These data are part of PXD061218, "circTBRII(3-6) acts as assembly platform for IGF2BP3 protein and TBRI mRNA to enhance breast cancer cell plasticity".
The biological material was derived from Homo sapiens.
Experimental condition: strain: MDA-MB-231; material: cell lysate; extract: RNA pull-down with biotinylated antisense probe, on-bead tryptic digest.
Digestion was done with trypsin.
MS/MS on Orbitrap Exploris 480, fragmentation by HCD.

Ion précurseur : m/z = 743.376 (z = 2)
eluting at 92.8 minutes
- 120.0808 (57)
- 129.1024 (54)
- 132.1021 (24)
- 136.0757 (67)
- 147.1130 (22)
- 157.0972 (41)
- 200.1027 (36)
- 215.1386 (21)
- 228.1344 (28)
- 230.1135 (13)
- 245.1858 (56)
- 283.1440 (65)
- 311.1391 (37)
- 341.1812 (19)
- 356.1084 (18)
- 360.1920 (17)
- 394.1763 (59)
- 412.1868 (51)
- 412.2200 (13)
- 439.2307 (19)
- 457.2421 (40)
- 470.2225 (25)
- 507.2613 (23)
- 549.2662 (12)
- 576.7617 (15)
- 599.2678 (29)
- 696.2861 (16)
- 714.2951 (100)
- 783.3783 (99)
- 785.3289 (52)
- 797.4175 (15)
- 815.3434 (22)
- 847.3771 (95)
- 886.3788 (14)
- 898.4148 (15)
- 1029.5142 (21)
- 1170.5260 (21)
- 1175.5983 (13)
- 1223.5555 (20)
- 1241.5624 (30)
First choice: GVAQTPGSVEEDALL, 0.99
Intensity explained: 32%; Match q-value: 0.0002; Stretches of unproven order: G1-V2, Q4-T5, P6-V9, E10-D12
Fragment ions:
y2 245.1858
a2 129.1024
b2 157.0972
b5 457.2421
b13 1241.5624
PGSVEE internal 599.2678
b3 228.1344
PGSVE internal 470.2225
y1 132.1021
b12 1170.5260
y10 1029.5142
b13-18 1223.5555
PGSV internal 341.1812
b5-18 439.2307
b9 797.4175